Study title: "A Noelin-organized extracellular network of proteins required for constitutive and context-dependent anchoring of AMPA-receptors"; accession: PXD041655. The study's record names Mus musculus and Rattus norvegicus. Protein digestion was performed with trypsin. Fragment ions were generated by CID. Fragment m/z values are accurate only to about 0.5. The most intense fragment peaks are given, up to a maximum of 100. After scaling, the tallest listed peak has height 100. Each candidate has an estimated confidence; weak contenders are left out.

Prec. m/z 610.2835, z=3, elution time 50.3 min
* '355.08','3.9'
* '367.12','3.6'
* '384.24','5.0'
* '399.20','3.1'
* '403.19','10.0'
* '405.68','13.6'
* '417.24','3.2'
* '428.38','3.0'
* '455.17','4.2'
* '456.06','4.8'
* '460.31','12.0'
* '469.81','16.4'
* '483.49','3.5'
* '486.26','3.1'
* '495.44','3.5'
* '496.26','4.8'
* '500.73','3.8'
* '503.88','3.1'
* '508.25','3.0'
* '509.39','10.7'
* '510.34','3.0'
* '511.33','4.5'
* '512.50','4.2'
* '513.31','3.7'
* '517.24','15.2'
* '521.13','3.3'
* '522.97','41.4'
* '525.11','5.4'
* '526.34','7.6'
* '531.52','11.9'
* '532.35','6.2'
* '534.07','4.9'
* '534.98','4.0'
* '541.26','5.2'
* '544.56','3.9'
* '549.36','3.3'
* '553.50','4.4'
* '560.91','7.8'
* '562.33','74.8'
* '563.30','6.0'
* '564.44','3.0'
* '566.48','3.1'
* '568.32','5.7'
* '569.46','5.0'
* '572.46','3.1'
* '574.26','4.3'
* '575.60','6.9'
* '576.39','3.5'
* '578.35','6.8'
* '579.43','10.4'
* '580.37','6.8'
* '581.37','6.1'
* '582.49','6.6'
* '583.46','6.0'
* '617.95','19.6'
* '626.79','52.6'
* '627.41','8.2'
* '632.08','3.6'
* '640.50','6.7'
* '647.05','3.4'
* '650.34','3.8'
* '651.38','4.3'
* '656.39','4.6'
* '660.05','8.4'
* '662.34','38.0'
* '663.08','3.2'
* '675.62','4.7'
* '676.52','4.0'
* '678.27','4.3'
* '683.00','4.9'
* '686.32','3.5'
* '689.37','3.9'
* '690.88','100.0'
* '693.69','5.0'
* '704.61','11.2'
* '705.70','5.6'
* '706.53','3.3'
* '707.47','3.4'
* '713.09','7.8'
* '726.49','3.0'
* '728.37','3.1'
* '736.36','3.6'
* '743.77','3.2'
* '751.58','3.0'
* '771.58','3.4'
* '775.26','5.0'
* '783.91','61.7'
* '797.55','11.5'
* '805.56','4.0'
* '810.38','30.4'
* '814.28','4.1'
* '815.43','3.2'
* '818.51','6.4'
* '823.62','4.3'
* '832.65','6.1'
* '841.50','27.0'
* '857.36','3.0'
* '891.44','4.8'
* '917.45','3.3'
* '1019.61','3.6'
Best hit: FS[Formyl]WGAEGQKPGFGYGGR - good, 85%; alternatively other - speculative, 15%
Error: -2.3 ppm | Backbone bonds with an ion: 10 of 16 | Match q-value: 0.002 | Precursor neutral mass: 1827.829 Da | Order taken from the database: G7-Q8, P10-G11, G13-R17
Annotated peaks: {"y8^2+": 405.68, "y9^2+": 469.81, "y5": 509.39, "y15^3+": 522.97, "y11^2+": 562.33, "y12-H2O^2+": 617.95, "y12^2+": 626.79, "y6": 656.39, "y13^2+": 662.34, "y14^2+": 690.88, "y15^2+": 783.91, "y8": 810.38, "y16^2+": 841.50, "b8": 891.44}